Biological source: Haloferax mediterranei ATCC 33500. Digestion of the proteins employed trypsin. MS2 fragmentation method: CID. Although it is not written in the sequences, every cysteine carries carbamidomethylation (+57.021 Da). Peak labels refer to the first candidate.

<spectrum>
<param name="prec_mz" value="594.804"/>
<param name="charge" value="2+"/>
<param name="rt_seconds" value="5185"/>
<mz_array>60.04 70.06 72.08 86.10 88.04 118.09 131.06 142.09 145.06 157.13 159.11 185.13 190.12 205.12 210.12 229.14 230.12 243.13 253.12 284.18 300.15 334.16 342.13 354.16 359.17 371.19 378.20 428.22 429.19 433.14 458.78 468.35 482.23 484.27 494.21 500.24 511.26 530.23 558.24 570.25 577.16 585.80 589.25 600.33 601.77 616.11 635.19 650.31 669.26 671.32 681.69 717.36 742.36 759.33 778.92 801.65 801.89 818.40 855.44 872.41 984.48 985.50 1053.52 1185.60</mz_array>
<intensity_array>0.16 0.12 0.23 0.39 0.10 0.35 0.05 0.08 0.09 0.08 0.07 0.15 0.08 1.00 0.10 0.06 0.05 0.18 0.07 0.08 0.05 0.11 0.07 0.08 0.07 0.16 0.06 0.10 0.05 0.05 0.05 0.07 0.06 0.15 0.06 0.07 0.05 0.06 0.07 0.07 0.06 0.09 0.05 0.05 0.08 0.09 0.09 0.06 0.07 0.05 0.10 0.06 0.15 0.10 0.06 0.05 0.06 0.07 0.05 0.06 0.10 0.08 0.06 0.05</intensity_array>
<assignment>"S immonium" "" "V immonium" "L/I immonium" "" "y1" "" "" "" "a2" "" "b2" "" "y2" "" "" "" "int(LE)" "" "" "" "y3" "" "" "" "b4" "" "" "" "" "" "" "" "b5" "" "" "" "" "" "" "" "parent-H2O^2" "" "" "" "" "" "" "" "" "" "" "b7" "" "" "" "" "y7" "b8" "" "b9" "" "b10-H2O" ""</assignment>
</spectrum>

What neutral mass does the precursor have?
The neutral mass is 1187.593 Da, from (m/z − 1.00728) × 2.

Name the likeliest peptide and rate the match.
- IADALEELESV (prob. 99%)

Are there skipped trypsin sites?
No site was missed.

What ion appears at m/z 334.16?
It is y3 at m/z 334.16: the last 3 residues (ESV), charge 1+.

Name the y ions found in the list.
y1, y2, y3 and y7.